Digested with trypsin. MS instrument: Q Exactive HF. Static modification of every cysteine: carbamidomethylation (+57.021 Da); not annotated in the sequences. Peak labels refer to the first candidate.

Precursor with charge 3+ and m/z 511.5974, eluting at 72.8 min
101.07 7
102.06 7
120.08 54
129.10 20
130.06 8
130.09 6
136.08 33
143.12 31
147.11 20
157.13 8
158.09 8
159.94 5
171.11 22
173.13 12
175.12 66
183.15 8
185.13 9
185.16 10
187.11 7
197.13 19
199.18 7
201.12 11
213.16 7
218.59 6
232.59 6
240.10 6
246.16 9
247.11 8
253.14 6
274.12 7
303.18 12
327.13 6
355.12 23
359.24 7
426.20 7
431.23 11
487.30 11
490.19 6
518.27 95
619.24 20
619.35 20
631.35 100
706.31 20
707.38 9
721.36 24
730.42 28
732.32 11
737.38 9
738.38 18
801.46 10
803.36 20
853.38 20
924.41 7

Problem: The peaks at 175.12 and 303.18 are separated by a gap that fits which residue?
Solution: Spacing 128.06 -> glutamine (Q), residue mass 128.06.

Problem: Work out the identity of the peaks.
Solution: immonium Q 101.07 | immonium E 102.06 | int AV-28 143.12 | int LA-28 157.13 | y1-17 158.09 | int AV 171.11 | int IS-28 173.13 | y1 175.12 | int LA 185.13 | int VI-28 185.16 | int IS 201.12 | int VI 213.16 | b2 247.11 | y2 303.18 | b4-64 426.20 | y3 431.23 | b4 490.19 | y4 518.27 | b5 619.24 | y5 631.35 | y6 730.42 | b6 732.32 | y7 801.46 | b7 803.36

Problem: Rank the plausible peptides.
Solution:
1. VM[Oxidation]QDELAVISQQR	99%

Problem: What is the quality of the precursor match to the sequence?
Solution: A theoretical m/z of 511.5961 puts the error at +2.6 ppm.

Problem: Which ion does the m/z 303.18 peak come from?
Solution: m/z 303.18 is identified as y2, representing the last 2 residues (QR), charge 1+.